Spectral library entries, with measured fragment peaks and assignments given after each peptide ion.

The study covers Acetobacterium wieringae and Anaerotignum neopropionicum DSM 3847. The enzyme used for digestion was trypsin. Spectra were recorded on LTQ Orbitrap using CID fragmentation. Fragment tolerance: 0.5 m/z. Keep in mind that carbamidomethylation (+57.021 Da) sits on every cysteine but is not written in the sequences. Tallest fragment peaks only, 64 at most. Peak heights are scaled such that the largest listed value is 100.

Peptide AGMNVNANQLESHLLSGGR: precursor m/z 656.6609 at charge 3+
{356.1, 1}
{357.0, 3}
{374.3, 2}
{376.3, 3} "y4"
{380.0, 4}
{413.7, 3}
{428.0, 3}
{445.2, 2}
{455.3, 3} "b5-18"
{456.2, 5}
{468.8, 3}
{473.3, 10} "b5"
{478.5, 3} "y9^2"
{489.3, 5} "y5"
{535.0, 4} "y10^2"
{539.2, 1}
{542.1, 3}
{543.5, 1}
{553.3, 1}
{557.2, 2}
{564.7, 1}
{570.4, 2}
{587.2, 1}
{590.5, 4}
{599.0, 3} "y11^2"
{602.5, 5} "y6"
{603.3, 2} "y6+i"
{614.1, 10} "y17^3"
{624.8, 11}
{627.4, 1}
{630.5, 2}
{633.2, 2}
{638.3, 8}
{639.2, 6}
{640.5, 2}
{641.5, 5}
{642.7, 5}
{645.4, 14}
{646.9, 5}
{647.7, 6}
{648.6, 1}
{683.0, 2}
{691.4, 20} "y13^2"
{692.3, 3}
{696.4, 1}
{739.7, 9} "y7 or y14-18^2"
{740.5, 4}
{748.4, 100} "y14^2"
{749.1, 9}
{750.2, 1}
{754.1, 2}
{788.9, 2}
{796.7, 2}
{798.0, 25} "y15^2"
{822.4, 1}
{826.6, 6} "y8"
{843.5, 1}
{846.6, 5}
{855.1, 36} "y16^2"
{912.0, 2}
{920.3, 2}
{955.7, 5} "y9"
{1022.7, 1}
{1068.6, 4} "y10"
Posterior probability: 0.99

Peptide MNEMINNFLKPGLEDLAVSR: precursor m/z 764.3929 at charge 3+
{375.1, 20} "b3"
{376.2, 6} "b3+i"
{432.4, 6} "y4"
{488.1, 9} "b4-18"
{489.2, 7}
{506.1, 8} "b4"
{529.0, 86} "y10^2"
{545.5, 12} "y5"
{593.0, 79} "y11^2"
{602.3, 13}
{617.4, 7}
{618.9, 8}
{649.6, 32} "y12^2"
{660.4, 11} "y6"
{665.0, 8}
{673.7, 14}
{720.7, 9} "y19^3"
{722.9, 13} "y13^2"
{723.6, 8}
{729.0, 8}
{730.7, 17}
{742.6, 17}
{743.3, 84}
{752.0, 6} "b13^2"
{752.9, 17}
{780.2, 9} "y14^2"
{789.5, 22} "y7"
{830.4, 21}
{831.4, 8}
{837.0, 68} "y15^2"
{837.6, 29}
{845.1, 8}
{893.7, 83} "y16^2"
{896.3, 8}
{897.0, 12}
{902.2, 11}
{943.7, 11}
{944.5, 8}
{957.5, 6}
{958.3, 16}
{959.3, 95} "y9 or y17^2"
{960.5, 10}
{977.2, 16}
{994.4, 8} "b8"
{1015.0, 20}
{1015.8, 28} "b18^2"
{1023.8, 100} "y18^2"
{1038.7, 10}
{1056.5, 77} "y10"
{1057.5, 19} "y10+i"
{1063.1, 8}
{1071.9, 32}
{1072.5, 17}
{1073.2, 15}
{1080.3, 22}
{1081.1, 15}
{1086.6, 7}
{1090.2, 40}
{1091.2, 7}
{1106.8, 15}
{1107.5, 19} "b9"
{1108.5, 10} "b9+i"
{1235.4, 25} "b10"
{1236.4, 10} "b10+i"
Posterior probability: 0.99

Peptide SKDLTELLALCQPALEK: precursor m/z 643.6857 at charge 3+
{258.3, 9}
{276.3, 13} "y2"
{389.3, 12} "y3"
{423.3, 17} "y7^2"
{477.5, 7} "b9-18^2"
{479.8, 23} "y8^2"
{486.3, 16} "b9^2"
{515.3, 19} "y9^2"
{516.0, 11}
{520.5, 9}
{529.2, 21}
{533.7, 15}
{534.5, 14}
{543.0, 58} "b10^2"
{557.4, 84} "y5"
{558.4, 11} "y5+i"
{566.4, 11}
{571.9, 17} "y10^2"
{573.2, 5}
{574.2, 7}
{608.8, 8}
{614.4, 9}
{621.7, 10}
{622.8, 24} "b11^2"
{623.4, 14}
{630.0, 12}
{630.9, 12}
{631.9, 7}
{668.4, 15}
{669.4, 7}
{674.5, 10} "b6"
{678.2, 14}
{685.3, 52} "y6"
{686.7, 69} "b12^2"
{687.5, 28}
{735.7, 5} "b13^2"
{757.4, 11}
{762.1, 5} "b14-18^2"
{771.0, 24} "b14^2"
{771.6, 15}
{787.5, 13} "b7"
{788.5, 9}
{813.4, 5}
{818.8, 21}
{827.2, 39} "b15^2"
{828.0, 58}
{835.8, 6}
{844.8, 6}
{845.4, 100} "y7"
{846.5, 42} "y7+i"
{856.6, 6}
{878.2, 8}
{883.1, 11} "b16-18^2"
{892.3, 69} "b16^2"
{900.4, 21} "b8"
{901.5, 13} "b8+i"
{958.5, 38} "y8"
{959.6, 11} "y8+i"
{971.6, 50} "b9"
{972.6, 23} "b9+i"
{1029.6, 17} "y9"
{1084.4, 8}
{1131.6, 9}
{1244.5, 7}
Posterior probability: 0.99

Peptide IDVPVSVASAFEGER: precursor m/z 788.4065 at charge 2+
{328.1, 4} "b3"
{361.2, 13} "y3"
{410.9, 3}
{425.3, 3} "b4"
{472.2, 3} "y4-18"
{490.4, 15} "y4"
{496.3, 8} "a5"
{524.2, 10} "b5"
{565.1, 3}
{566.8, 3}
{567.5, 3}
{575.1, 3}
{579.1, 3}
{593.2, 9} "b6-18"
{611.4, 6} "b6"
{615.8, 8} "y12-18^2"
{624.8, 100} "y12^2"
{625.5, 3}
{626.5, 3}
{637.4, 37} "y5"
{664.3, 11}
{668.1, 3}
{674.4, 53} "y13^2"
{675.4, 4}
{682.3, 6}
{688.3, 3}
{692.3, 12} "b7-18"
{708.4, 23} "y6"
{710.3, 22} "b7"
{712.7, 3}
{731.1, 4}
{761.5, 3}
{763.4, 12} "b8-18"
{769.6, 5}
{770.5, 5}
{775.8, 4}
{776.8, 3}
{778.6, 4}
{779.5, 5} "prec-18^2"
{795.5, 5} "y7"
{832.5, 3}
{850.3, 5} "b9-18"
{866.4, 86} "y8"
{868.5, 7} "b9"
{921.4, 6} "b10-18"
{939.4, 15} "b10"
{965.5, 20} "y9"
{984.4, 3}
{986.7, 3}
{1011.6, 20}
{1012.3, 5}
{1052.5, 52} "y10"
{1058.4, 3}
{1068.3, 6}
{1086.3, 7}
{1098.6, 4}
{1106.9, 4}
{1107.7, 10}
{1151.7, 5} "y11"
{1197.4, 3}
{1215.6, 7} "b12"
{1248.1, 4}
{1248.7, 85} "y12"
{1401.5, 6}
Posterior probability: 0.99

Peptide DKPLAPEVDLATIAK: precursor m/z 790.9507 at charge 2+
{226.0, 3}
{282.3, 3}
{418.3, 3}
{479.2, 3}
{480.5, 3} "y9^2"
{507.4, 6} "b5-18"
{508.4, 5}
{511.4, 6}
{512.2, 8}
{525.3, 13} "b5"
{564.5, 5} "y11^2"
{616.5, 5} "y6"
{669.5, 36} "y13^2"
{678.4, 3}
{709.7, 2}
{713.5, 5} "y7-18"
{722.4, 3}
{731.1, 2}
{733.6, 13} "y14^2 or b7-18"
{736.6, 6}
{742.4, 17}
{754.0, 6}
{755.0, 3}
{756.7, 4}
{762.3, 4}
{763.0, 8}
{763.7, 3}
{769.0, 4}
{770.2, 2}
{771.7, 6}
{772.5, 11}
{773.5, 6}
{774.5, 3}
{778.4, 25}
{779.2, 7}
{781.9, 10} "prec-18^2"
{821.7, 8}
{826.4, 3}
{827.4, 13}
{828.5, 8}
{892.4, 3}
{895.2, 6}
{896.3, 3}
{926.3, 3}
{938.6, 6}
{939.6, 3}
{958.4, 7}
{959.5, 4}
{965.6, 3} "b9"
{967.3, 51}
{968.2, 14}
{1009.5, 5}
{1022.7, 7}
{1023.6, 3}
{1031.3, 15}
{1032.1, 4}
{1055.7, 20}
{1056.6, 100} "y10"
{1112.0, 6}
{1113.3, 6}
{1127.6, 19} "y11"
{1240.6, 3} "y12"
{1337.2, 6}
{1337.8, 33} "y13"
Posterior probability: 0.99